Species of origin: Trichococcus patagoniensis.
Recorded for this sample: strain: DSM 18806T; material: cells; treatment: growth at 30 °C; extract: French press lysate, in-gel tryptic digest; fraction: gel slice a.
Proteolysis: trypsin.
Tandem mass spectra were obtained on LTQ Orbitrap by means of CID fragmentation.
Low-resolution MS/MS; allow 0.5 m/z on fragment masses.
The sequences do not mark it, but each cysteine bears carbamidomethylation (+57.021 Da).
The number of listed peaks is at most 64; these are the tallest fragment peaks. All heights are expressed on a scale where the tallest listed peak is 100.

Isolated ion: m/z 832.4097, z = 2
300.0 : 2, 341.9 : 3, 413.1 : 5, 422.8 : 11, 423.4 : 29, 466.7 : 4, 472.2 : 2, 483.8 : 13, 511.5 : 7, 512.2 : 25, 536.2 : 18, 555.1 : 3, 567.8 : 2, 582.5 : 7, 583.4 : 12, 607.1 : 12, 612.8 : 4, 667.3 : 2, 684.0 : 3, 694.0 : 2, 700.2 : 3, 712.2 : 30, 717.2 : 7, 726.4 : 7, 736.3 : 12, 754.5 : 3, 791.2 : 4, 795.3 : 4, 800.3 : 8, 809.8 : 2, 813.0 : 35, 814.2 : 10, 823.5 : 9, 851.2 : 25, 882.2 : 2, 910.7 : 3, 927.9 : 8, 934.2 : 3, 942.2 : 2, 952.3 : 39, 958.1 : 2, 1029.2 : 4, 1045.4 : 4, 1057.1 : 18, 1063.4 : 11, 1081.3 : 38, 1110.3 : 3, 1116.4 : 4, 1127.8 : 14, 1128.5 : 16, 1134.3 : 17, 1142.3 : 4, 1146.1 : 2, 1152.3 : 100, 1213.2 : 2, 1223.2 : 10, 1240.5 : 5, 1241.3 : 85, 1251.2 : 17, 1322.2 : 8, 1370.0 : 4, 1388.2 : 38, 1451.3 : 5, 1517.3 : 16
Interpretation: LVEAVAETDEALM[+15.9949]EK (99%)
PTMs: oxidation on M13; Chemical formula: C70H118N16O28S; Monoisotopic mass: 1662.8022 Da; Explained intensity: 76%; Bonds covered: 13 of 14; Protein: Elongation factor G (fusA, A0A2T5IP98); Protein positions: 215-229; Neutral mass: 1662.805 Da
Ion assignments: 422.8 y3, 536.2 y4, 607.1 y5, 736.3 y6, 851.2 y7, 952.3 y8, 1081.3 y9, 1152.3 y10, 1251.2 y11, 1451.3 y13, 726.4 y13²⁺, 341.9 b3, 413.1 b4, 512.2 b5, 583.4 b6, 712.2 b7, 813.0 b8, 1057.1 b10, 1128.5 b11, 1241.3 b12, 1388.2 b13, 1517.3 b14, 934.2 y8-H2O, 1134.3 y10-H2O, 795.3 b8-H2O, 1110.3 b11-H2O, 555.1 a6, 823.5 prec-H2O²⁺, 814.2 b8+i